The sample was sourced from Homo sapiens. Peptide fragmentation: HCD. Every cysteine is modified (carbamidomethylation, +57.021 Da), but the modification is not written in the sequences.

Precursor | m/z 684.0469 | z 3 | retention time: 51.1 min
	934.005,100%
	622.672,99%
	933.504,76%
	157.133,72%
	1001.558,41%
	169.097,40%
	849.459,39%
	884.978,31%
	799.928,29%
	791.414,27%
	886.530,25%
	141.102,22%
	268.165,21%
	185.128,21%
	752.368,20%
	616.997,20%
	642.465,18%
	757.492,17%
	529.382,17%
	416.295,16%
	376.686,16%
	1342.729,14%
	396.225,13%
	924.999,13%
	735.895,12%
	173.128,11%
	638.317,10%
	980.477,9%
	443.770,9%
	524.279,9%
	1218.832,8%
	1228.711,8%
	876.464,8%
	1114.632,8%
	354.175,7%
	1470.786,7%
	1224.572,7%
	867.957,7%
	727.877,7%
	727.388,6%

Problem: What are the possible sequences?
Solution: ALPAVQQNNLDEDLIRKL (confidence 0.99)

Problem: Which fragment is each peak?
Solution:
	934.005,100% y16(2+) M+1
	622.672,99% y16(3+)
	933.504,76% y16(2+)
	157.133,72% a2
	1001.558,41% y8
	169.097,40% internal PA
	849.459,39% y14(2+)
	884.978,31% y15(2+)
	799.928,29% y13(2+)
	791.414,27% y13-NH3(2+)
	886.530,25% y7
	141.102,22% internal PA-CO
	268.165,21% internal PAV
	185.128,21% b2
	752.368,20% ?
	616.997,20% ?
	642.465,18% y5
	757.492,17% y6
	529.382,17% y4
	416.295,16% y3
	376.686,16% ?
	1342.729,14% y11
	396.225,13% internal PAVQ
	924.999,13% y16-NH3(2+)
	735.895,12% y12(2+)
	173.128,11% ?
	638.317,10% ?
	980.477,9% ?
	443.770,9% y7(2+)
	524.279,9% internal PAVQQ
	1218.832,8% ?
	1228.711,8% ?
	876.464,8% y15-NH3(2+)
	1114.632,8% y9
	354.175,7% ?
	1470.786,7% y12
	1224.572,7% ?
	867.957,7% ?
	727.877,7% ?
	727.388,6% y12-NH3(2+)